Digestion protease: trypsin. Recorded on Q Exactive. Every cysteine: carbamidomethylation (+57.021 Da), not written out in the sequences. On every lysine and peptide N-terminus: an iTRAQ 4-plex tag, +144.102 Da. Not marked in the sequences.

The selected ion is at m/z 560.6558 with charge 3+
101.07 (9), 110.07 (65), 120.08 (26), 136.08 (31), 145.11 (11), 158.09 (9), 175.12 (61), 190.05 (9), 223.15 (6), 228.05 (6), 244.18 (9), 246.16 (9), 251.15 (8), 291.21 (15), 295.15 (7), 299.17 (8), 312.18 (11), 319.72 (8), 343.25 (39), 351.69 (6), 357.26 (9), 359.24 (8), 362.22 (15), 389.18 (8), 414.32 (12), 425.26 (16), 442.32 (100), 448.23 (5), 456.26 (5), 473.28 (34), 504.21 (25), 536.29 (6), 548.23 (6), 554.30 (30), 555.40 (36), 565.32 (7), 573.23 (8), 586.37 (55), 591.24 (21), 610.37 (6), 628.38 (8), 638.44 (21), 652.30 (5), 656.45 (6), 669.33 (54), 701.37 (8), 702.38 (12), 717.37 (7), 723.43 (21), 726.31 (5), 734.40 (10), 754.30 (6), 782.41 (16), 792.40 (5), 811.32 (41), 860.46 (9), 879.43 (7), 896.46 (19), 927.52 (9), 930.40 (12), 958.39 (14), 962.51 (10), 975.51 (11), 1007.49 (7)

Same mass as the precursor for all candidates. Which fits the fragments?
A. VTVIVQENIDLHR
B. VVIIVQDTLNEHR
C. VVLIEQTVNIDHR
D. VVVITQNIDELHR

Candidate D.

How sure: confident
Identified fragments:
mz,ion
175.12,y1
312.18,y2
425.26,y3
554.30,y4
669.33,y5
782.41,y6
896.46,y7
244.18,b1
343.25,b2
442.32,b3
555.40,b4
656.45,b5
158.09,y1-NH3
295.15,y2-NH3
536.29,y4-H2O
652.30,y5-NH3
879.43,y7-NH3
1007.49,y8-NH3
638.44,b5-H2O
414.32,a3
223.15,int. LH-CO
251.15,int. LH
101.07,imm Q
110.07,imm H
145.11,tag ion